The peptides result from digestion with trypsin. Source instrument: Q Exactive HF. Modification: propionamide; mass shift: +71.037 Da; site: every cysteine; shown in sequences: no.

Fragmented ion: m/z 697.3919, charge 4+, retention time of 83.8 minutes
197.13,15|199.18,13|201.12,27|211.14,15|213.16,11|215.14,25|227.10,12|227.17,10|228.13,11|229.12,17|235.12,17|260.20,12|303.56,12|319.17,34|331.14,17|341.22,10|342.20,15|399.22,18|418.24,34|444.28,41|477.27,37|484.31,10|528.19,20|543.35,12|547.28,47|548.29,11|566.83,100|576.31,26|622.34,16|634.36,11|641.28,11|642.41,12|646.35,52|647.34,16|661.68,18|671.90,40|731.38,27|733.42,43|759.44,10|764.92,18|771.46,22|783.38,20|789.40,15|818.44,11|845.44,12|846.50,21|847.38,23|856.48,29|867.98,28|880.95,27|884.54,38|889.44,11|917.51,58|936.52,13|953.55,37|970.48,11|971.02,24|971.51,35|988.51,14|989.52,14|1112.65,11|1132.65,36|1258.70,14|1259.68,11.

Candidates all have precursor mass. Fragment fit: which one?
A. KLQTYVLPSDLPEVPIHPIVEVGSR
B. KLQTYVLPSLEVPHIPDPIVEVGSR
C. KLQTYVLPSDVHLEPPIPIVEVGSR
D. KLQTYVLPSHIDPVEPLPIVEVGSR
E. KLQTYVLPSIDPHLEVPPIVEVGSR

E, peptide KLQTYVLPSIDPHLEVPPIVEVGSR.

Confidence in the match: 99%
Identified fragments:
319.17 y3
418.24 y4
547.28 y5
646.35 y6
759.44 y7
856.48 y8
953.55 y9
477.27 y9++
764.92 y14++
971.02 y18++
634.36 b5
733.42 b6
846.50 b7
1258.70 b11
867.98 b15++
917.51 b16++
936.52 y9-NH3
342.20 int. LEV
576.31 int. PHLEV
971.51 y18++ isotope